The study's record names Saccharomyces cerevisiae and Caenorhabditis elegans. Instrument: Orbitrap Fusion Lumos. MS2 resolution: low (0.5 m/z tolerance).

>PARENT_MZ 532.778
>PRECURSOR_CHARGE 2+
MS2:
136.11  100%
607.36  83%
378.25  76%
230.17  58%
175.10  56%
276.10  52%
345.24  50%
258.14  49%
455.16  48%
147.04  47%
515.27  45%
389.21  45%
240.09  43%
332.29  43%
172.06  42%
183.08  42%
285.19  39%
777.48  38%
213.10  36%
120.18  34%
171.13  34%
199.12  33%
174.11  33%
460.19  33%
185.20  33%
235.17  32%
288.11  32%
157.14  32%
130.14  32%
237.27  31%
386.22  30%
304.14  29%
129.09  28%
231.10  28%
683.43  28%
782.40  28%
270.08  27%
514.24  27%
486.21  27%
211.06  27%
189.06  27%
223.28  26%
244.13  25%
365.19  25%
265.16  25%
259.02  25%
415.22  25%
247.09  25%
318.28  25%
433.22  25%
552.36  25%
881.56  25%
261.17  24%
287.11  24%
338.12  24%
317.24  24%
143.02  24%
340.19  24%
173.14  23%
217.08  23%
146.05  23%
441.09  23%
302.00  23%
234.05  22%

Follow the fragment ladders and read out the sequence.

The precursor's neutral mass is 1063.541 Da, given m/z 532.778 and charge 2+.

Take water plus a proton (19.018) as the start and read the y series from the C-terminus:
y1 147.04: +128.02 = K/Q
y2 276.10: +129.06 = E
y3 389.21: +113.11 = L/I
y4 460.19: +70.98 = A
y5 607.36: +147.17 = F
y7 777.48: +170.12 = a gap consistent with A + V, or G + L/I
Step from the final y ion to the whole peptide (MH+): 287.07 = a gap consistent with M + R, or T + W

b series read N-terminus first; origin at a proton (1.007):
b(n) 174.11: +173.10 = a gap, left open
b(n) 288.11: +114.00 = N
b(n) 345.24: +57.13 = G

Across the two ladders, b 345.24 to the complement of y 607.36: 112.96 = L/I

Result: <gap 173.10>NGLFALE(K/Q), incomplete where a mass is shown. Leu and Ile weigh the same, so both are written L.

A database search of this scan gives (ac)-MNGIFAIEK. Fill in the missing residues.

173.10 = (ac)-M (calculated 173.051)
Total: 1063.537 Da calculated, 1063.541 Da from the precursor.

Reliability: 0.99
Marked peaks: 120.18 is Imm-F, 129.09 is y1-18, 146.05 is a1, 147.04 is y1, 174.11 is b1, 270.08 is b2-18, 276.10 is y2, 288.11 is b2, 304.14 is y5^2+, 317.24 is a3, 345.24 is b3, 389.21 is y3, 441.09 is b4-17, 460.19 is y4, 607.36 is y5, 777.48 is y7